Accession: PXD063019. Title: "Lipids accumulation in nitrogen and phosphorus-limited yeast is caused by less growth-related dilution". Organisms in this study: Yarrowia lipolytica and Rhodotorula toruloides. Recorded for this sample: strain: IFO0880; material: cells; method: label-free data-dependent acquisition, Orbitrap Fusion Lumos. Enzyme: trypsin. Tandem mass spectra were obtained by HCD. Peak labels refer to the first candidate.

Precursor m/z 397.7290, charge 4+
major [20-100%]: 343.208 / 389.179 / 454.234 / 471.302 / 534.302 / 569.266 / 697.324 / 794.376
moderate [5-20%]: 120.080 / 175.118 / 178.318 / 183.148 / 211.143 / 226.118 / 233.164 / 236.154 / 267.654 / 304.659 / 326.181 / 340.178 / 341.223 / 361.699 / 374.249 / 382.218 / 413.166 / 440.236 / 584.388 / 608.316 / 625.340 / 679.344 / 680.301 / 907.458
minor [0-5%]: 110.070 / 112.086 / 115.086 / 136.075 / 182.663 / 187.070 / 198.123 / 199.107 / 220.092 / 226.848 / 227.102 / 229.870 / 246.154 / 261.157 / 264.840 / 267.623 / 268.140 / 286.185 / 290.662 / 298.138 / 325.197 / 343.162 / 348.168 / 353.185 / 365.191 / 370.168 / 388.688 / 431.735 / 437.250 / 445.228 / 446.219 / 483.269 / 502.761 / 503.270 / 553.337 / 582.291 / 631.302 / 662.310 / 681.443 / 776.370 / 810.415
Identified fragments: 374.249 [y(3) +ARK], 471.302 [y(4) +P], 236.154 [y(4)(2+)], 584.388 [y(5) +L], 681.443 [y(6) +P], 341.223 [y(6)(2+)], 226.118 [b(2) +PQ], 382.218 [b(3) +R], 608.316 [b(5) +PE], 304.659 [b(5)(2+)], 679.344 [b(6) +A], 340.178 [b(6)(2+)], 794.376 [b(7) +D], 907.458 [b(8) +L], 454.234 [b(8)(2+)], 502.761 [b(9)(2+) +P], 286.185 [y(2)-NH3], 365.191 [b(3)-NH3], 776.370 [b(7)-H2O], 388.688 [b(7)-H2O(2+)], 389.179 [b(7)-NH3(2+)], 445.228 [b(8)-H2O(2+)], 198.123 [a(2)], 183.148 [internal LP-CO], 187.070 [internal AD], 199.107 [internal PE-CO], 211.143 [internal LP], 227.102 [internal PE], 298.138 [internal PEA], 325.197 [internal PAR], 413.166 [internal PEAD], 112.086 [Imm-R-NH3]
Peptide call: PQRPEADLPLPARK
How sure: confident
Runners-up: n/a
PTMs: none
Elemental formula: C70H118N22O20
Matched intensity: 55%
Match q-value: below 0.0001
Species: Rhodotorula toruloides
Measured neutral mass: 1586.887 Da
Order not fixed by the main ion series: P1-Q2, P4-E5, A12-K14